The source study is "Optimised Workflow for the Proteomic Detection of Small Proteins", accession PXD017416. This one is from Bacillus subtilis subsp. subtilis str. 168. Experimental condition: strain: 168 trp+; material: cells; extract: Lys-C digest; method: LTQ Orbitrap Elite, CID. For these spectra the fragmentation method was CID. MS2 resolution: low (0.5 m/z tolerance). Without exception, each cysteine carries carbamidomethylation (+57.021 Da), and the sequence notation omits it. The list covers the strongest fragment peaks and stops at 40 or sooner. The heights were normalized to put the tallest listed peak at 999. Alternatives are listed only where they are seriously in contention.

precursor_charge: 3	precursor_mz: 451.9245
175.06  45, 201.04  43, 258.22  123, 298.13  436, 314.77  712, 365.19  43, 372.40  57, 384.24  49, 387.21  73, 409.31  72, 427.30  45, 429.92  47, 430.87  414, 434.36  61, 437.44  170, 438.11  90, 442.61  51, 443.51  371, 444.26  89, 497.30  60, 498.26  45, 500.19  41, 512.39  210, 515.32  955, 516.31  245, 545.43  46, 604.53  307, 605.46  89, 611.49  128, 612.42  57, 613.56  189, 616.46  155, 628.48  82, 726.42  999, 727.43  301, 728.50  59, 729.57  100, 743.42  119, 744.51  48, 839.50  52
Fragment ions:
m/z 515.32: y4
m/z 258.22: y4^2
m/z 628.48: y5 +I
m/z 314.77: y5^2
m/z 743.42: y6 +D
m/z 372.40: y6^2
m/z 384.24: b3 +(+43.01)-ARI
m/z 512.39: b5 +AG
m/z 726.42: b7 +VD
m/z 839.50: b8 +I
m/z 604.53: b11^2 +PRD
m/z 497.30: y4-H2O
m/z 427.30: a4
m/z 611.49: b6 or y11-H2O^2
m/z 516.31: y4+i
m/z 727.43: b7+i
m/z 744.51: y6+i
Sequence: (+43.01)-ARIAGVDIPRDK
Confidence in the match: favoured
Precursor neutral mass: 1352.752 Da